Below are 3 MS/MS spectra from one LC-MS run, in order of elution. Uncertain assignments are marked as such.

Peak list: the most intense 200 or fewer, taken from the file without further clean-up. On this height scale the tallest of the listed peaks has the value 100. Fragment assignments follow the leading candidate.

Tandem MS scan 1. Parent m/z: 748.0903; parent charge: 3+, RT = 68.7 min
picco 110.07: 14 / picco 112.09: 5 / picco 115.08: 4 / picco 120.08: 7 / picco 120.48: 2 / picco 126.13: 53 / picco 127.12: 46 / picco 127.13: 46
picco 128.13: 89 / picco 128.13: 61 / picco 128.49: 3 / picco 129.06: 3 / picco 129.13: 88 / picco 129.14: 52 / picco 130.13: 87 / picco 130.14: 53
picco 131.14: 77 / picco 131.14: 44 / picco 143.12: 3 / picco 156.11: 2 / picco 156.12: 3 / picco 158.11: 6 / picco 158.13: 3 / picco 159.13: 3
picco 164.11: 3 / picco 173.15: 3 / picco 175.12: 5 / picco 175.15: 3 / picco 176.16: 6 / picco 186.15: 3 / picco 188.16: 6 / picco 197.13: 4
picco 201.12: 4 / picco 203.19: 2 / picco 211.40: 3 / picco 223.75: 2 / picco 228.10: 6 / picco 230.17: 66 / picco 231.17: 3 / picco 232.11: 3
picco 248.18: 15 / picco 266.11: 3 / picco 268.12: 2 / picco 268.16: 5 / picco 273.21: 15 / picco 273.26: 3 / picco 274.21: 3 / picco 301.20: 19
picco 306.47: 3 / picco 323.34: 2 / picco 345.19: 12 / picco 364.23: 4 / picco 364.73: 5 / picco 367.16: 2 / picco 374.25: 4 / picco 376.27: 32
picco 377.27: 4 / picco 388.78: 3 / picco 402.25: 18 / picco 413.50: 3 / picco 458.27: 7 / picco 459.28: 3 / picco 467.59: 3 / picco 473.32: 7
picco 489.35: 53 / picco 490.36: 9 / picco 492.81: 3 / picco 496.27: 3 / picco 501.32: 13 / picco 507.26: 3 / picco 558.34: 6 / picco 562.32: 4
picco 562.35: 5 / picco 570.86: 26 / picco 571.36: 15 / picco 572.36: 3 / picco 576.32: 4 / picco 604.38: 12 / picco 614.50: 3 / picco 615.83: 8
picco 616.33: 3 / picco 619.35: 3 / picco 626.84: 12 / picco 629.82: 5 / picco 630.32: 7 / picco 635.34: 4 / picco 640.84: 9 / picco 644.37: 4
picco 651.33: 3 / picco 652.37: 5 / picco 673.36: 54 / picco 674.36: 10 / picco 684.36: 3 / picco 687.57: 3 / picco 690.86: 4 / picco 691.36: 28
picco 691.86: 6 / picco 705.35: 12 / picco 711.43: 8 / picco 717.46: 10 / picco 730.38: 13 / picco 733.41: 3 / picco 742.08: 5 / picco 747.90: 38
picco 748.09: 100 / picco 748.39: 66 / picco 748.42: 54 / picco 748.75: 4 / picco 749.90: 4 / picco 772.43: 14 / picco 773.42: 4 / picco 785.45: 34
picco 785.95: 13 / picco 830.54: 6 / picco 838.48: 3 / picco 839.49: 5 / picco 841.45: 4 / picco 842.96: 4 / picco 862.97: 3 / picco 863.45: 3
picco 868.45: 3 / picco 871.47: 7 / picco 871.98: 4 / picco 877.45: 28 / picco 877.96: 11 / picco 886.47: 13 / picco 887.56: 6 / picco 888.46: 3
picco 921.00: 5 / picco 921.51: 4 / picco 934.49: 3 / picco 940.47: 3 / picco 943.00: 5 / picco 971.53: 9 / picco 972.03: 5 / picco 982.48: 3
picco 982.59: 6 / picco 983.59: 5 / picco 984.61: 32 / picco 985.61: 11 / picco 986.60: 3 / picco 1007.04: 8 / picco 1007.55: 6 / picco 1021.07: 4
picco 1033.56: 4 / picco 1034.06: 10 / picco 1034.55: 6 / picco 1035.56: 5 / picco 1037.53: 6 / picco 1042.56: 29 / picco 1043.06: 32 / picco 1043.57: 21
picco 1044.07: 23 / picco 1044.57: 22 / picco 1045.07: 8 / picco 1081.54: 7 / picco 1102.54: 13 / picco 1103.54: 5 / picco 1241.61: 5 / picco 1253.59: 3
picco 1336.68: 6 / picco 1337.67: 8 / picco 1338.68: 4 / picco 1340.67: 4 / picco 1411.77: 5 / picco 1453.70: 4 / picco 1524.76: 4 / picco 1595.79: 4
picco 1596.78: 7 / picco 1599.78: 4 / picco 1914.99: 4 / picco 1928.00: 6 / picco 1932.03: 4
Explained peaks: y1 +K[TMT6plex] (376.27), y2 +L (489.35), y3 +D (604.38), y4 +L (717.46), y5 +L (830.54), y6 +G (887.56), y7 +P (984.61), y7^2 (492.81), y8^2 +R (570.86), y12^2 (785.45), y13^2 +D (842.96), y14^2 +G (871.47), y15^2 +V (921.00), y16^2 +T (971.53), b1 +[TMT6plex]-A (301.20), b2 +T (402.25), b3 +V (501.32), b4 +G (558.34), b5 +D (673.36), b6 +V (772.43), b7 +N (886.47), b9 +TD (1102.54), b10^2 +R (629.82), b15^2 (877.45), y8-17^2 (562.35), b10-17 (1241.61), b11-18 (1337.67), b15-18^2 (868.45), a1 (273.21), a2 (374.25), a3 (473.32), precursor-18^3 (742.08), precursor^3 (748.09), TV internal (201.12), PGL internal (268.16), PGLLD internal (496.27), imm(R-17) (112.09), whole tag (230.17), reporter ion (126.13), reporter ion (127.12), reporter ion (127.13), reporter ion (128.13), reporter ion (128.13), reporter ion (129.13), reporter ion (129.14), reporter ion (130.13), reporter ion (130.14), reporter ion (131.14), reporter ion (131.14), whole tag iso1 (231.17), a1 iso1 (274.21), y1 iso1 (377.27), y2 iso1 (490.36), y8^2 iso1 (571.36), b10^2 iso1 (630.32), b5 iso1 (674.36), precursor^3 iso1 (748.42), y12^2 iso1 (785.95), y14^2 iso1 (871.98), b15^2 iso1 (877.96), y15^2 iso1 (921.51), y16^2 iso1 (972.03), y7 iso1 (985.61), b9 iso1 (1103.54), b11-18 iso1 (1338.68)
Putative peptide: [TMT6plex]-ATVGDVNTDRPGLLDLK[TMT6plex] (firm, 99%)

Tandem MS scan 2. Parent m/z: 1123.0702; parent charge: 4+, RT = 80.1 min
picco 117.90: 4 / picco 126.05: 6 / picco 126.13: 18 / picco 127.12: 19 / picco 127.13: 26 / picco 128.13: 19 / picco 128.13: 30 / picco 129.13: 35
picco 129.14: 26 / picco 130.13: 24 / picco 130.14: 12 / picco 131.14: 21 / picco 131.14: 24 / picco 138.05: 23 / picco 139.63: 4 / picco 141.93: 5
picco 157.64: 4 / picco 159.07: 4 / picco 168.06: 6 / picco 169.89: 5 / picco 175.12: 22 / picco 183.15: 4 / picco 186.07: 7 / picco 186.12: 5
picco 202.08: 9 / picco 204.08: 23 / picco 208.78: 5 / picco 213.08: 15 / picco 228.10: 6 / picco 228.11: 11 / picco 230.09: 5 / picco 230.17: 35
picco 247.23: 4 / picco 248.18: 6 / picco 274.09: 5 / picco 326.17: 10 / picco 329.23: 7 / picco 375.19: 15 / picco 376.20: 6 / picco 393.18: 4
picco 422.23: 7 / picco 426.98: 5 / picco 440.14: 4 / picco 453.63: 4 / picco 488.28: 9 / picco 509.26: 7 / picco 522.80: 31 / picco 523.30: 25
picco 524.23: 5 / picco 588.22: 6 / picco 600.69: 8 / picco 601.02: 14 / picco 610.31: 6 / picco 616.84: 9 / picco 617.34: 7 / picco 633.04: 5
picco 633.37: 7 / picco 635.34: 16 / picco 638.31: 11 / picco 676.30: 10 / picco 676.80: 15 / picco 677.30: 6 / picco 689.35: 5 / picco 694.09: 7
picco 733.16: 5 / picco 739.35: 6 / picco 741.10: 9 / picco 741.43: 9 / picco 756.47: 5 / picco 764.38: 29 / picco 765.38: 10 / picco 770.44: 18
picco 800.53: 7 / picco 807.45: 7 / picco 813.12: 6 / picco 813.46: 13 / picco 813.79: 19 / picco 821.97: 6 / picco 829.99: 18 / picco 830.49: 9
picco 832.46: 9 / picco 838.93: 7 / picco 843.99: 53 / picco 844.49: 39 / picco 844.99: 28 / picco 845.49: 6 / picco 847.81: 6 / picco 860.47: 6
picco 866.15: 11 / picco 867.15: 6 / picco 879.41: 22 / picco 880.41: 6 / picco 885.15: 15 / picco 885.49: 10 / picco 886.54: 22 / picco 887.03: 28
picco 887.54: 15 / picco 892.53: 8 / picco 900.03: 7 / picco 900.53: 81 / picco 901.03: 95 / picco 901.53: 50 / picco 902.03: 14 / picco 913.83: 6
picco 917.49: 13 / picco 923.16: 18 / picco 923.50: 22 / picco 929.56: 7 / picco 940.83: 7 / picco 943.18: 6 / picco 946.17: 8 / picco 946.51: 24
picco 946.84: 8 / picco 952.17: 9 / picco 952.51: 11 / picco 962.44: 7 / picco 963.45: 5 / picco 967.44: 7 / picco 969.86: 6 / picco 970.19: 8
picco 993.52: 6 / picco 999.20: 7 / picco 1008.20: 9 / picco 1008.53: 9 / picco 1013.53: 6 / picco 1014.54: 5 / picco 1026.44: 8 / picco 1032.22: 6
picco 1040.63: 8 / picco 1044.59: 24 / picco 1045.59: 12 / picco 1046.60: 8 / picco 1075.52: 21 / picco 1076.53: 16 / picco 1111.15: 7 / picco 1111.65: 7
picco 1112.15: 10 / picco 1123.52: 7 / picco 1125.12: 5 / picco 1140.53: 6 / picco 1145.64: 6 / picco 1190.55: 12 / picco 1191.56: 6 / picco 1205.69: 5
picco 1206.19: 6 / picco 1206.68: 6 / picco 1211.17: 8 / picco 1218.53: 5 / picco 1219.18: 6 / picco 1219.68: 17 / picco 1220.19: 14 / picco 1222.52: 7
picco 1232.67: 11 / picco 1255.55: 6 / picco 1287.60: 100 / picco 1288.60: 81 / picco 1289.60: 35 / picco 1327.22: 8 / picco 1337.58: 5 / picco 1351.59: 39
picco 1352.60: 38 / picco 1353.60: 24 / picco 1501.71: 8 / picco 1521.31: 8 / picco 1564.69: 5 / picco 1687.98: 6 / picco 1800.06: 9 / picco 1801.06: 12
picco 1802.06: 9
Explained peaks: y1 +R (175.12), y3 +AE (375.19), y4 +I (488.28), y5 +F (635.34), y6 +E (764.38), y7 +D (879.41), y8 +M[Oxidation] (1026.44), y11 +PDL (1351.59), y11^2 (676.30), b1 +[TMT6plex]-V (329.23), b3 +NK[TMT6plex] (800.53), b4 +E (929.56), b5 +D (1044.59), b5^2 (522.80), b6 +T (1145.64), b7 +S (1232.67), b7^2 (616.84), b9^2 +PK[TMT6plex] (843.99), b10 +L (1800.06), b10^2 (900.53), b10^3 (600.69), b11^3 +P (633.04), b14^2 +PLN (1111.15), b14^3 (741.10), b16^2 +SE (1219.18), b16^3 (813.12), b23^3 (1013.53), y8-64 (962.44), y9-64 (1075.52), y10-64 (1190.55), y11-64 (1287.60), TG internal (159.07), NS internal (202.08), PD internal (213.08), PDL internal (326.17), PPLN internal (422.23), PPLNS internal (509.26), PDLM[Oxidation]D internal (588.22), PPLNSE internal (638.31), whole tag (230.17), reporter ion (126.13), reporter ion (127.12), reporter ion (127.13), reporter ion (128.13), reporter ion (128.13), reporter ion (129.13), reporter ion (129.14), reporter ion (130.13), reporter ion (130.14), reporter ion (131.14), reporter ion (131.14), y3 iso1 (376.20), b5^2 iso1 (523.30), b10^3 iso1 (601.02), b7^2 iso1 (617.34), b11^3 iso1 (633.37), y11^2 iso1 (676.80), y11^2 iso2 (677.30), b14^3 iso1 (741.43), y6 iso1 (765.38), b16^3 iso1 (813.46), b16^3 iso2 (813.79), b9^2 iso1 (844.49), b9^2 iso2 (844.99), b9^2 iso3 (845.49), y7 iso1 (880.41), b10^2 iso1 (901.03), b10^2 iso2 (901.53), b10^2 iso3 (902.03), y8-64 iso1 (963.45), b5 iso1 (1045.59), b5 iso2 (1046.60), y9-64 iso1 (1076.53), b14^2 iso1 (1111.65), b14^2 iso2 (1112.15), y10-64 iso1 (1191.56), b16^2 iso1 (1219.68), b16^2 iso2 (1220.19), y11-64 iso1 (1288.60), y11-64 iso2 (1289.60), y11 iso1 (1352.60), y11 iso2 (1353.60), b10 iso1 (1801.06), b10 iso2 (1802.06)
Putative peptide: [TMT6plex]-VNK[TMT6plex]EDTSPK[TMT6plex]LPPLNSETGGNSANVPDLM[Oxidation]DEFIAER as its M+1 isotope (good, 95%)

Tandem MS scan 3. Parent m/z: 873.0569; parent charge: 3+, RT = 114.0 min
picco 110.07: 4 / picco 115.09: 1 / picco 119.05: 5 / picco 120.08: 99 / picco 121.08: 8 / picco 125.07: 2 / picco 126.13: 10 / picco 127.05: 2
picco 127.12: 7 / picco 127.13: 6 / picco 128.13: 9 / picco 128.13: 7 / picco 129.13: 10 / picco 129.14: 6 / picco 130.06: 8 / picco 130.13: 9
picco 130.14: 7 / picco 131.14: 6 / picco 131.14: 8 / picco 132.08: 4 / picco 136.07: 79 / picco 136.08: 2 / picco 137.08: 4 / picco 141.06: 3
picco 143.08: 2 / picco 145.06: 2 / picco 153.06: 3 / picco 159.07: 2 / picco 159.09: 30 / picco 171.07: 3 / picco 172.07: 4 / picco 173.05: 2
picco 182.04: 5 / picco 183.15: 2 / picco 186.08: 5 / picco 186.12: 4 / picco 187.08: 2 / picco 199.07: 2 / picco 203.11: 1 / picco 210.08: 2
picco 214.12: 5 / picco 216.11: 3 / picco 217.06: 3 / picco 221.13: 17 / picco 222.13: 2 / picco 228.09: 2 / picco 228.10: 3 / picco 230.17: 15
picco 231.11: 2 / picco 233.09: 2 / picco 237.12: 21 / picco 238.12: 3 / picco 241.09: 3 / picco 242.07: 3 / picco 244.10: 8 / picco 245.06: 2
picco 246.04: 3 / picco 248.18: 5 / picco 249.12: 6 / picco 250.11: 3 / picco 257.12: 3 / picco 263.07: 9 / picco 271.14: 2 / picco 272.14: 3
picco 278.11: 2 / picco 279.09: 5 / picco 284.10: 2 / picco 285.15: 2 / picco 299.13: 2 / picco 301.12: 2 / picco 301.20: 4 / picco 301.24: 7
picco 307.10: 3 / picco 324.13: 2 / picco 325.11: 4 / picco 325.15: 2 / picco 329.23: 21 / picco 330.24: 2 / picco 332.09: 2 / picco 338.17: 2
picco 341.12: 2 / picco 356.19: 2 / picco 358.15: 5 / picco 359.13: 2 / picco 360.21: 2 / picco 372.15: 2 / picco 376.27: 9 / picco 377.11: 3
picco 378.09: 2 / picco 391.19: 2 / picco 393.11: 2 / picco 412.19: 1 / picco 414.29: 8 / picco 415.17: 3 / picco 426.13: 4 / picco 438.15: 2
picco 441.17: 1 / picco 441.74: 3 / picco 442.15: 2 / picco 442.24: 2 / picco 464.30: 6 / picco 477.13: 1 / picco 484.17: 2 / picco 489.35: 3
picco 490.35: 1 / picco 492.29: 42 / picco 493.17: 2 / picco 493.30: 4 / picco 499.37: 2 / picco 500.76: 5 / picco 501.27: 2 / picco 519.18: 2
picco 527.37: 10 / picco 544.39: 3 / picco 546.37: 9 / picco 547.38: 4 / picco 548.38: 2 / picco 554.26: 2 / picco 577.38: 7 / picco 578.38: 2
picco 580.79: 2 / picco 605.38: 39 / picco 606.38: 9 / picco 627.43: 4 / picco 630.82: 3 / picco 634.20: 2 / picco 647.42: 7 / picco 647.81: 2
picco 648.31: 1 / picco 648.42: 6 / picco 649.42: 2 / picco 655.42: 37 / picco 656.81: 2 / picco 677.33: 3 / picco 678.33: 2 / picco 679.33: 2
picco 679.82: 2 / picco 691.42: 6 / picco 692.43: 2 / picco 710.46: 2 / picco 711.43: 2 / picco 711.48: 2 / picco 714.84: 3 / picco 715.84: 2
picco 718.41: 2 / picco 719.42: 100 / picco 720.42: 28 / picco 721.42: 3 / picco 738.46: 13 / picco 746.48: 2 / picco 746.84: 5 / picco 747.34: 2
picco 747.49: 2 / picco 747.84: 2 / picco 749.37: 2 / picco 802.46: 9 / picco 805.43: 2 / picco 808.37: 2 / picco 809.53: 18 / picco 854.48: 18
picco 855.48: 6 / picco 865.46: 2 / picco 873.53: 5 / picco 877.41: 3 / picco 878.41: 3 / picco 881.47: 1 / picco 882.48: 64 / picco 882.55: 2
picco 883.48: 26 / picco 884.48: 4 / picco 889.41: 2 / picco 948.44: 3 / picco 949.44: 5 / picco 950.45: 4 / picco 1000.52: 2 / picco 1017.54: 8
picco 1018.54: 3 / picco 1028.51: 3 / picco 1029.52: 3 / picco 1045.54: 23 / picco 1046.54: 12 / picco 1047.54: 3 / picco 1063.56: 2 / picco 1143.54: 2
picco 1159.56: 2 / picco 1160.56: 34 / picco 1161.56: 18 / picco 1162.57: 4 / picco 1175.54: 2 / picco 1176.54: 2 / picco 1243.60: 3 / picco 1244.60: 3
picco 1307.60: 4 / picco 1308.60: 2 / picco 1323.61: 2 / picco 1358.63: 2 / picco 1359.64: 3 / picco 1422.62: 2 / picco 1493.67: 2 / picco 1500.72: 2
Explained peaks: y2 +FA (237.12), y3 +T (338.17), b1 +[TMT6plex]-V (329.23), b2 +Y (492.29), b3 +I (605.38), b4 +N (719.42), b5 +Y (882.48), b6 +Y (1045.54), b7 +D (1160.56), b8 +M[Oxidation] (1307.60), b5-17 (865.46), b6-17 (1028.51), b7-17 (1143.54), b8-64 (1243.60), a1 (301.24), a2 (464.30), a3 (577.38), a4 (691.42), a5 (854.48), a6 (1017.54), AA-28 internal (115.09), GS-18 internal (127.05), AA internal (143.08), GS internal (145.06), N[Deamidated]G internal (173.05), NA internal (186.08), NV-28 internal (186.12), NV internal (214.12), GW-28 internal (216.11), TF-28 internal (221.13), TF-18 internal (231.11), GW internal (244.10), TF internal (249.12), NY-28 internal (250.11), NAA internal (257.12), DM[Oxidation] internal (263.07), NVG internal (271.14), NY internal (278.11), YD internal (279.09), ANV internal (285.15), AANV internal (356.19), GWN[Deamidated] internal (359.13), DM[Oxidation]N internal (377.11), YIN internal (391.19), YDM[Oxidation] internal (426.13), NYY internal (441.17), YYD internal (442.15), imm(F) (120.08), imm(Y) (136.07), imm(W) (159.09), whole tag (230.17), reporter ion (126.13), reporter ion (127.12), reporter ion (127.13), reporter ion (128.13), reporter ion (128.13), reporter ion (129.13), reporter ion (129.14), reporter ion (130.13), reporter ion (130.14), reporter ion (131.14), reporter ion (131.14), imm(F) iso1 (121.08), imm(Y) iso1 (137.08), TF-28 internal iso1 (222.13), y2 iso1 (238.12), b1 iso1 (330.24), b2 iso1 (493.30), a3 iso1 (578.38), b3 iso1 (606.38), a4 iso1 (692.43), b4 iso1 (720.42), b4 iso2 (721.42), a5 iso1 (855.48), b5 iso1 (883.48), b5 iso2 (884.48), a6 iso1 (1018.54), b6-17 iso1 (1029.52), b6 iso1 (1046.54), b6 iso2 (1047.54), b7 iso1 (1161.56), b7 iso2 (1162.57), b8-64 iso1 (1244.60), b8 iso1 (1308.60)
Putative peptide: [TMT6plex]-VYINYYDM[Oxidation]NAANVGWN[Deamidated]GSTFA as its M+1 isotope (fair, 80%) or [TMT6plex]-VYINYYDM[Oxidation]N[Deamidated]AANVGWNGSTFA as its M+1 isotope (speculative, 5%)

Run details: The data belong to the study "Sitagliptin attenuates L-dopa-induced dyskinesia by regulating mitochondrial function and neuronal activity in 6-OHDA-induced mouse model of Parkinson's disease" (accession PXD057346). The sample was taken from Mus musculus. The study tests whether sitagliptin, an antidiabetic drug, reduces L-dopa-induced dyskinesia in a mouse model of Parkinson's disease made by unilateral 6-OHDA lesion. Lesioned mice received L-dopa with vehicle or with sitagliptin for 11 days, and striatal proteomes were compared by TMT 11-plex labelling with high-pH fractionation. Peptides were generated by digestion with trypsin. Fragmentation by HCD; spectra measured on Orbitrap Exploris 240.